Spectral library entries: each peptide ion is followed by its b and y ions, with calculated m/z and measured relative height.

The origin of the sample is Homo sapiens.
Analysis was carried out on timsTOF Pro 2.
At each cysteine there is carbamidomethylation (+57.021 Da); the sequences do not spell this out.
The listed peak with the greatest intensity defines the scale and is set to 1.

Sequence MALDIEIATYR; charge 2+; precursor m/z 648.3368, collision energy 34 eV
175.119  0.04 <y1>;
203.085  0.07 <b2>;
316.169  0.15 <b3>;
338.182  0.10 <y2>;
431.196  0.47 <b4>;
439.230  0.28 <y3>;
510.267  0.51 <y4>;
544.280  0.11 <b5>;
623.351  0.59 <y5>;
673.323  0.07 <b6>;
752.394  1.00 <y6>;
786.407  0.01 <b7>;
857.444  0.01 <b8>;
865.478  0.55 <y7>;
980.505  0.87 <y8>;
1093.589  0.47 <y9>;
1164.626  0.23 <y10>

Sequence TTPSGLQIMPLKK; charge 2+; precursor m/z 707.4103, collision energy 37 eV
388.292  0.86 <y3>;
444.209  0.37 <b5>;
485.345  1.00 <y4>;
557.293  0.51 <b6>;
616.385  0.66 <y5>;
685.352  0.33 <b7>;
729.469  0.70 <y6>;
798.436  0.29 <b8>;
857.528  0.42 <y7>;
970.612  0.48 <y8>;
1026.529  0.40 <b10>;
1027.633  0.15 <y9>;
1114.665  0.32 <y10>;
1139.613  0.37 <b11>;
1211.718  0.56 <y11>

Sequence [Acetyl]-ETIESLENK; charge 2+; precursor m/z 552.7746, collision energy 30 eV
390.198  0.57 <y3>;
515.235  1.00 <b4>;
715.351  0.15 <b6>;
719.357  0.55 <y6>;
844.393  0.52 <b7>

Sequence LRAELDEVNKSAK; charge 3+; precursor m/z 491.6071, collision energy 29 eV
235.640  0.32 <b4 2+>;
270.192  0.13 <b2>;
274.164  0.26 <y5 2+>;
292.182  0.27 <b5 2+>;
305.182  0.52 <y3>;
323.698  0.06 <y6 2+>;
341.230  0.12 <b3>;
414.217  0.10 <b7 2+>;
433.277  0.44 <y4>;
470.272  0.88 <b4>;
520.772  0.07 <b9 2+>;
547.320  0.56 <y5>;
583.356  0.31 <b5>;
584.820  0.06 <b10 2+>;
628.336  0.14 <b11 2+>;
646.388  0.23 <y6>;
663.854  0.36 <b12 2+>;
680.365  0.20 <y12 2+>;
698.383  1.00 <b6>;
775.431  0.18 <y7>;
827.426  0.53 <b7>;
890.458  0.20 <y8>;
926.494  0.23 <b8>

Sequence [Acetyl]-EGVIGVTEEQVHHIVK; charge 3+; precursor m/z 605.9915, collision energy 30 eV
359.265  0.57 <y3>;
495.280  1.00 <y8 2+>;
496.324  0.51 <y4>;
610.325  0.98 <y10 2+>;
633.383  0.90 <y5>;
688.370  0.89 <y12 2+>;
744.912  0.46 <y13 2+>;
835.431  0.36 <b15 2+>;
1118.595  0.43 <y9>;
1183.584  0.51 <b11>;
1219.643  0.34 <y10>;
1375.733  0.16 <y12>

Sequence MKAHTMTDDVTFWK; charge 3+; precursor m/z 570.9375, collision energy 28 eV
285.147  0.53 <b5 2+>;
331.180  0.52 <b3>;
333.192  0.63 <y2>;
350.667  0.37 <b6 2+>;
458.704  0.13 <b8 2+>;
468.239  0.45 <b4>;
480.261  0.46 <y3>;
516.218  0.72 <b9 2+>;
565.752  0.25 <b10 2+>;
569.286  0.40 <b5>;
581.308  1.00 <y4>;
616.276  0.39 <b11 2+>;
680.377  0.13 <y5>;
700.327  0.27 <b6>;
790.382  0.14 <y13 2+>;
795.404  0.35 <y6>;
910.430  0.13 <y7>;
1011.478  0.48 <y8>;
1231.545  0.47 <b11>

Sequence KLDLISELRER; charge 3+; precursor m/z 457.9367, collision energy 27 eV
287.177  0.14 <y4 2+>;
351.698  0.19 <y5 2+>;
451.756  0.28 <y7 2+>;
508.298  1.00 <y8 2+>;
565.812  0.54 <y9 2+>;
622.354  0.07 <y10 2+>;
702.389  0.25 <y5>;
789.421  0.12 <y6>;
902.505  0.26 <y7>

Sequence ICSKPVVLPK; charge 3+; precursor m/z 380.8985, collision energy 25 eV
244.166  1.00 <y2>;
357.250  0.55 <y3>;
434.287  0.55 <y8 2+>;
456.318  0.56 <y4>;
489.249  0.50 <b4>;
555.386  0.27 <y5>;
586.302  0.62 <b5>;
652.439  0.34 <y6>;
784.439  0.44 <b7>

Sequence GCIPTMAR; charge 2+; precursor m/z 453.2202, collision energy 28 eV
218.059  0.22 <b2>;
377.197  0.19 <y3>;
478.244  0.26 <y4>;
575.297  1.00 <y5>;
688.381  0.19 <y6>

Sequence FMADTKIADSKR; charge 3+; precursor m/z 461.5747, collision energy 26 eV
288.659  0.28 <y5 2+>;
303.214  0.20 <y2>;
350.153  0.08 <b3>;
390.246  1.00 <y3>;
409.248  0.53 <y7 2+>;
459.772  0.47 <y8 2+>;
465.180  0.38 <b4>;
505.273  0.09 <y4>;
517.285  0.08 <y9 2+>;
552.804  0.67 <y10 2+>;
576.310  0.77 <y5>;
618.324  0.31 <y11 2+>;
689.394  0.46 <y6>;
694.323  0.31 <b6>;
817.489  0.41 <y7>;
918.537  0.20 <y8>

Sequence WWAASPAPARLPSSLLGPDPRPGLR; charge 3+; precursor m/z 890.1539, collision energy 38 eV
348.219  1.00 <y6 2+>;
442.277  0.34 <y4>;
444.203  0.50 <b3>;
539.312  0.26 <y10 2+>;
639.370  0.08 <y12 2+>;
695.431  0.18 <y6>;
1034.095  0.41 <y20 2+>;
1077.611  0.16 <y21 2+>;
1077.616  0.16 <y10>;
1114.092  0.27 <b21 2+>;
1148.648  0.51 <y23 2+>;
1207.637  0.35 <b11>;
1247.671  0.08 <b24 2+>;
1364.765  0.17 <y13>

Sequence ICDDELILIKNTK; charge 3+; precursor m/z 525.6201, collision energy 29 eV
358.737  0.35 <y6 2+>;
362.203  0.80 <y3>;
471.821  1.00 <y8 2+>;
490.298  0.35 <y4>;
504.176  0.14 <b4>;
603.382  0.48 <y5>;
633.218  0.14 <b5>;
716.466  0.42 <y6>;
731.385  0.12 <y12 2+>;
746.303  0.28 <b6>;
829.551  0.30 <y7>